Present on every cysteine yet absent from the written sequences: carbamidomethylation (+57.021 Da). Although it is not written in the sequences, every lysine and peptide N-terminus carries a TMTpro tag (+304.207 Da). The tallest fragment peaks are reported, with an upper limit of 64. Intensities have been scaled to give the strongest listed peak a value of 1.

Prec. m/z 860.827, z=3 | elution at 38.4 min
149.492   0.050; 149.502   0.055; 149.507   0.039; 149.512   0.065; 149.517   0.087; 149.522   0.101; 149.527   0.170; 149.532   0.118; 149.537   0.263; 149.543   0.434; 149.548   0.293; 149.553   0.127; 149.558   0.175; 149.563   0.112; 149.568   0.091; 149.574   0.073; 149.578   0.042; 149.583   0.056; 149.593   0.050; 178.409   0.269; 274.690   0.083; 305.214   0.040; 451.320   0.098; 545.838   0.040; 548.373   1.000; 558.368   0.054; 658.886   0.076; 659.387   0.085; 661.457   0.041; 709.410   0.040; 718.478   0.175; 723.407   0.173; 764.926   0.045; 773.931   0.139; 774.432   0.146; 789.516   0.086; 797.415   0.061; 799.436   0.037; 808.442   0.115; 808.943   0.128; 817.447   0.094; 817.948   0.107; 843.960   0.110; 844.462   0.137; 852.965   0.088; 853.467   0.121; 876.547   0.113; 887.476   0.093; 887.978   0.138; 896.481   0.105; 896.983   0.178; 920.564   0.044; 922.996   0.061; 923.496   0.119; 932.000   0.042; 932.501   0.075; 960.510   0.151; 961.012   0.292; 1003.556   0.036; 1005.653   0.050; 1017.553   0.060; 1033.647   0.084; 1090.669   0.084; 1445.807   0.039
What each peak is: y2^2 (274.690), tag ion (305.214), y1 (451.320), b8^2 (545.838), y2 (548.373), b2 (558.368), b10^2 (658.886), b10^2 iso1 (659.387), y3 (661.457), y4 (718.478), b11^2 (723.407), b12-H2O^2 (764.926), b12^2 (773.931), b12^2 iso1 (774.432), y5 (789.516), b13-H2O^2 (808.442), b13-H2O^2 iso1 (808.943), b13^2 (817.447), b13^2 iso1 (817.948), b14-H2O^2 (843.960), b14-H2O^2 iso1 (844.462), b14^2 (852.965), b14^2 iso1 (853.467), y6 (876.547), b15-H2O^2 (887.476), b15-H2O^2 iso1 (887.978), b15^2 (896.481), b15^2 iso1 (896.983), b6 (920.564), b16-H2O^2 (922.996), b16-H2O^2 iso1 (923.496), b16^2 (932.000), b16^2 iso1 (932.501), b17^2 (960.510), b17^2 iso1 (961.012), a7 (1005.653), b7 (1033.647), b8 (1090.669), b11 (1445.807)
Leading candidate: PRPPPALGPEETSASAGLPK (firm, 99%)
Monoisotopic mass: 2579.4568 Da | Bonds covered: 14 of 19 | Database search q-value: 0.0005

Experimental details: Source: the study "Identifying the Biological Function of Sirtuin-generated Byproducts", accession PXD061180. The specimen is from Homo sapiens. Sample conditions: strain: HCT116; material: cell lysate; extract: soluble fraction after 48-58 °C heat gradient; multiplexed treatments: water control, O-acetyl-ADP-ribose, ADP-ribose, nicotinamide, NAD, AMP (1 mM each). Peptides were produced with trypsin as the protease. Fragmentation: HCD; instrument: Orbitrap Fusion Lumos.